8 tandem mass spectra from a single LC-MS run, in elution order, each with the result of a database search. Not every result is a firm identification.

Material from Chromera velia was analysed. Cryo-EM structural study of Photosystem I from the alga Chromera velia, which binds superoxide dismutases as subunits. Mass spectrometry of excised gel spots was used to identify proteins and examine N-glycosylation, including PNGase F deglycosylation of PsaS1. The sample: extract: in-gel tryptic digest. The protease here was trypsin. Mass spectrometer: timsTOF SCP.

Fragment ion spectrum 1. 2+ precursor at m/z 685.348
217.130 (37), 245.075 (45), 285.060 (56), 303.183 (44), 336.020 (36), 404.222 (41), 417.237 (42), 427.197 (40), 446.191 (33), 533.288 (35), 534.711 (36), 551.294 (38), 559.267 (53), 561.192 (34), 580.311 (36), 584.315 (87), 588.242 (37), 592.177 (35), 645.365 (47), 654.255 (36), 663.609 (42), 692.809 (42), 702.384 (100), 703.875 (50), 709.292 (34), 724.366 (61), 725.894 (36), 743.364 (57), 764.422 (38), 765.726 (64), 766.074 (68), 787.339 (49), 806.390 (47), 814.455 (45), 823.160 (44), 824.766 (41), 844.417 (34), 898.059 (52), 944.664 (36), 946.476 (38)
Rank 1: SDKDIVYMLER isolated at M+1 (long shot)
Neutral mass: 1368.681 Da (M+1 peak)
Identified fragments:
217.130 37 none
245.075 45 none
285.060 56 none
303.183 44 none
336.020 36 none
404.222 41 none
417.237 42 none
427.197 40 none
446.191 33 b(4)
533.288 35 none
534.711 36 none
551.294 38 none
559.267 53 b(5)
561.192 34 none
580.311 36 none
584.315 87 none
588.242 37 none
592.177 35 none
645.365 47 none
654.255 36 none
663.609 42 none
692.809 42 none
702.384 100 none
703.875 50 none
709.292 34 none
724.366 61 none
725.894 36 none
743.364 57 none
764.422 38 none
765.726 64 none
766.074 68 none
787.339 49 none
806.390 47 none
814.455 45 none
823.160 44 none
824.766 41 none
844.417 34 none
898.059 52 none
944.664 36 none
946.476 38 none

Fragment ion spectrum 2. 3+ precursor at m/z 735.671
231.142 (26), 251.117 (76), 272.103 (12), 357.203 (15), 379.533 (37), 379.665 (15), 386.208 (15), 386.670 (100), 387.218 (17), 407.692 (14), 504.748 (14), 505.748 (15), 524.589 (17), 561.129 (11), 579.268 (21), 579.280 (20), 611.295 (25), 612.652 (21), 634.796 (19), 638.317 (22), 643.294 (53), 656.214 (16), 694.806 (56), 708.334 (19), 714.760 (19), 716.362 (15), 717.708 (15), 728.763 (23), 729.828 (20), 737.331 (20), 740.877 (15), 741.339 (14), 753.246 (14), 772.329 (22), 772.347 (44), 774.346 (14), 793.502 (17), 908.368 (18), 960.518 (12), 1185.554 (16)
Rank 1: no peptide assigned
Neutral mass: 2203.991 Da

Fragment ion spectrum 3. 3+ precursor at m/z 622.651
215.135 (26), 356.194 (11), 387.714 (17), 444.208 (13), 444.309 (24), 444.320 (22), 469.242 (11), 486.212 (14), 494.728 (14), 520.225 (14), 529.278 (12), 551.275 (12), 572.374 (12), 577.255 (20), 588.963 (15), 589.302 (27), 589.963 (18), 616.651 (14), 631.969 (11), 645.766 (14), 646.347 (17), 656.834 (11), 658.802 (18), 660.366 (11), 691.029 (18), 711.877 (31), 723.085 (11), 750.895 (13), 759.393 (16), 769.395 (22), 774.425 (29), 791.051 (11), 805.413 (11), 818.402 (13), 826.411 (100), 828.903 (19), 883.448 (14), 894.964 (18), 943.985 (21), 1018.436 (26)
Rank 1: TLNDMRQEYE[Methyl]QLIAK (likely) / TLNDMRQE[Methyl]YEQLIAK (long shot)
The site of the modification is ambiguous.
Neutral mass: 1864.931 Da
Identified fragments (first sequence):
215.135 26 b(2)
356.194 11 none
387.714 17 none
444.208 13 b(4)
444.309 24 none
444.320 22 y(4)
469.242 11 none
486.212 14 b(8)-17(2+)
494.728 14 b(8)(2+)
520.225 14 none
529.278 12 none
551.275 12 y(13)(3+)
572.374 12 y(5)
577.255 20 none
588.963 15 none
589.302 27 none
589.963 18 none
616.651 14 p-18(3+)
631.969 11 none
645.766 14 none
646.347 17 y(10)(2+)
656.834 11 none
658.802 18 none
660.366 11 none
691.029 18 none
711.877 31 y(11)(2+)
723.085 11 none
750.895 13 none
759.393 16 none
769.395 22 y(12)(2+)
774.425 29 none
791.051 11 none
805.413 11 none
818.402 13 none
826.411 100 y(13)(2+)
828.903 19 none
883.448 14 none
894.964 18 none
943.985 21 none
1018.436 26 none

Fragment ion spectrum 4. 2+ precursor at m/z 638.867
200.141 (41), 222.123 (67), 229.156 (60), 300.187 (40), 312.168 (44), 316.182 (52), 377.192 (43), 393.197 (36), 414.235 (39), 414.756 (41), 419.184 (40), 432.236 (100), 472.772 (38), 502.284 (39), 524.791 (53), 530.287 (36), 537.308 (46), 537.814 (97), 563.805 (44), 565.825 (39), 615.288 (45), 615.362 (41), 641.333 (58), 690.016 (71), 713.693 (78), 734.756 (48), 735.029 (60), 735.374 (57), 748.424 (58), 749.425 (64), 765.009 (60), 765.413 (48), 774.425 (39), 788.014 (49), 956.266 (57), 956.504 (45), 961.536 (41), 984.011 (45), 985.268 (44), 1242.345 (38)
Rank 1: VGSRYVLSVSPL (long shot)
Neutral mass: 1275.719 Da
Identified fragments:
200.141 41 none
222.123 67 none
229.156 60 y(2)
300.187 40 none
312.168 44 none
316.182 52 y(3)
377.192 43 none
393.197 36 none
414.235 39 none
414.756 41 none
419.184 40 none
432.236 100 none
472.772 38 b(9)-17(2+)
502.284 39 y(5)
524.791 53 b(10)(2+)
530.287 36 none
537.308 46 none
537.814 97 none
563.805 44 none
565.825 39 none
615.288 45 none
615.362 41 y(6)
641.333 58 none
690.016 71 none
713.693 78 none
734.756 48 none
735.029 60 none
735.374 57 none
748.424 58 none
749.425 64 none
765.009 60 none
765.413 48 none
774.425 39 none
788.014 49 none
956.266 57 none
956.504 45 none
961.536 41 b(9)
984.011 45 none
985.268 44 none
1242.345 38 none

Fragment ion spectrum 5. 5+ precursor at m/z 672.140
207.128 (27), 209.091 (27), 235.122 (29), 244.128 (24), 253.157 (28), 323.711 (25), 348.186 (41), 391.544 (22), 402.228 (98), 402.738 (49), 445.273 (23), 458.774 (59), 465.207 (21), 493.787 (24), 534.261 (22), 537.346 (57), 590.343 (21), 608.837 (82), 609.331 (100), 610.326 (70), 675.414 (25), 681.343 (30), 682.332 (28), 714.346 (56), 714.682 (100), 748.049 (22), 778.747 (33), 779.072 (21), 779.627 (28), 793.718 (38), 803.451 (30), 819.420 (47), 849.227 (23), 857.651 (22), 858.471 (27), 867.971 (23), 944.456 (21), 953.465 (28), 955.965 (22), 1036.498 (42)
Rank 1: IRPVAHQ[Deamidated]IWDPHFGDALSRIYSDFWSNK (very likely)
Explained intensity: 37%; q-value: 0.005; Neutral mass: 3355.664 Da
Identified fragments:
207.128 27 none
209.091 27 none
235.122 29 none
244.128 24 y(2)-17
253.157 28 none
323.711 25 none
348.186 41 y(3)
391.544 22 none
402.228 98 b(7)(2+)
402.738 49 none
445.273 23 none
458.774 59 b(8)(2+)
465.207 21 none
493.787 24 none
534.261 22 y(4)
537.346 57 b(5)
590.343 21 none
608.837 82 none
609.331 100 b(10)(2+)
610.326 70 none
675.414 25 none
681.343 30 y(5)
682.332 28 none
714.346 56 none
714.682 100 none
748.049 22 none
778.747 33 none
779.072 21 none
779.627 28 none
793.718 38 none
803.451 30 b(7)
819.420 47 b(14)-18(2+)
849.227 23 none
857.651 22 none
858.471 27 none
867.971 23 none
944.456 21 y(16)-18(2+)
953.465 28 y(16)(2+)
955.965 22 none
1036.498 42 none

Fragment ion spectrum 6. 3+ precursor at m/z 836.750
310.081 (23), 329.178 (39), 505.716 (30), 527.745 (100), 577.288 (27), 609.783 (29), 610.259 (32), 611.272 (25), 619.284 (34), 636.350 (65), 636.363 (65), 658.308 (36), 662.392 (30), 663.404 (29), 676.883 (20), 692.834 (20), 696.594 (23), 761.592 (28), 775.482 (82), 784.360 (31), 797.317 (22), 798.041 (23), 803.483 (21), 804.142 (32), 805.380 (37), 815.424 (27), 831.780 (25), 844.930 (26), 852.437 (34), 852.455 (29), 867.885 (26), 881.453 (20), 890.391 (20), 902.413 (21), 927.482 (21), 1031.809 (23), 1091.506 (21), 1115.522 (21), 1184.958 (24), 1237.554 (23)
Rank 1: LSQVN[Deamidated]DFPSTM[Oxidation]PEGNVIVQIFR (toss-up) / LSQ[Deamidated]VNDFPSTM[Oxidation]PEGNVIVQIFR (long shot)
The site of the modification is ambiguous.
Neutral mass: 2507.228 Da
Identified fragments (first sequence):
310.081 23 none
329.178 39 b(3)
505.716 30 none
527.745 100 none
577.288 27 none
609.783 29 none
610.259 32 none
611.272 25 none
619.284 34 none
636.350 65 none
636.363 65 y(11)(2+)
658.308 36 b(6)
662.392 30 y(5)
663.404 29 none
676.883 20 none
692.834 20 none
696.594 23 none
761.592 28 none
775.482 82 y(6)
784.360 31 none
797.317 22 none
798.041 23 none
803.483 21 none
804.142 32 none
805.380 37 b(7)
815.424 27 p-64(3+)
831.780 25 none
844.930 26 none
852.437 34 y(15)(2+)
852.455 29 none
867.885 26 none
881.453 20 none
890.391 20 none
902.413 21 b(8)
927.482 21 none
1031.809 23 none
1091.506 21 none
1115.522 21 none
1184.958 24 none
1237.554 23 b(11)

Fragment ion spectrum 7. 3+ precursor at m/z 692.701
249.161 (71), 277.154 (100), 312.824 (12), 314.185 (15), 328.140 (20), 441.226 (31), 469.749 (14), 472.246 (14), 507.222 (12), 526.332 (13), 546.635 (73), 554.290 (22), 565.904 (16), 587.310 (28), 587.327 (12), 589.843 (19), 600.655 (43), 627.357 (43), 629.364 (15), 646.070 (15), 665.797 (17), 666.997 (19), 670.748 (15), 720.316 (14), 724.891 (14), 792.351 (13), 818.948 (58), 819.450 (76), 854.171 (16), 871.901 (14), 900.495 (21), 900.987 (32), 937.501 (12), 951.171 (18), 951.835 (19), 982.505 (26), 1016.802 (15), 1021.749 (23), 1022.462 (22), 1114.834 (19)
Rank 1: IYYPDFVKLFYPLNQR (likely)
Neutral mass: 2075.081 Da
Identified fragments:
249.161 71 a(2)
277.154 100 b(2)
312.824 12 none
314.185 15 y(5)(2+)
328.140 20 none
441.226 31 none
469.749 14 none
472.246 14 none
507.222 12 none
526.332 13 none
546.635 73 none
554.290 22 none
565.904 16 none
587.310 28 none
587.327 12 int(PDFVK)
589.843 19 y(9)(2+)
600.655 43 y(14)(3+)
627.357 43 y(5)
629.364 15 none
646.070 15 none
665.797 17 none
666.997 19 none
670.748 15 none
720.316 14 none
724.891 14 none
792.351 13 none
818.948 58 y(13)(2+)
819.450 76 y(13)(2+) M+1
854.171 16 none
871.901 14 none
900.495 21 y(14)(2+)
900.987 32 none
937.501 12 y(7)
951.171 18 none
951.835 19 none
982.505 26 none
1016.802 15 none
1021.749 23 none
1022.462 22 none
1114.834 19 none

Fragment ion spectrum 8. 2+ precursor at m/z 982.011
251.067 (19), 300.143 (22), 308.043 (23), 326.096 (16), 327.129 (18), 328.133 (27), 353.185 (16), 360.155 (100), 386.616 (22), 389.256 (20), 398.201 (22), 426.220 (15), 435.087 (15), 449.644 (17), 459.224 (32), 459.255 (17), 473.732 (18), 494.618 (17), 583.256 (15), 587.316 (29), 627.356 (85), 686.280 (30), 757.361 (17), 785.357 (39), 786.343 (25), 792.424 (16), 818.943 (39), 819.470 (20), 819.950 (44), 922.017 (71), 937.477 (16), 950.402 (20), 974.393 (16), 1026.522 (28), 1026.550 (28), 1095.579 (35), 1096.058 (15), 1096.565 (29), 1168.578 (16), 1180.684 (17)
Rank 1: YYPDFVKLFYPLNQR (toss-up)
Neutral mass: 1962.007 Da
Identified fragments:
251.067 19 none
300.143 22 none
308.043 23 none
326.096 16 none
327.129 18 b(2)
328.133 27 none
353.185 16 none
360.155 100 int(PDF)
386.616 22 none
389.256 20 int(KLF)
398.201 22 none
426.220 15 none
435.087 15 none
449.644 17 none
459.224 32 int(PDFV)
459.255 17 none
473.732 18 none
494.618 17 none
583.256 15 none
587.316 29 int(PDFVK)
627.356 85 y(5)
686.280 30 b(5)
757.361 17 none
785.357 39 b(6)
786.343 25 none
792.424 16 none
818.943 39 y(13)(2+)
819.470 20 none
819.950 44 none
922.017 71 none
937.477 16 y(7)
950.402 20 none
974.393 16 none
1026.522 28 b(8)
1026.550 28 none
1095.579 35 none
1096.058 15 none
1096.565 29 none
1168.578 16 none
1180.684 17 none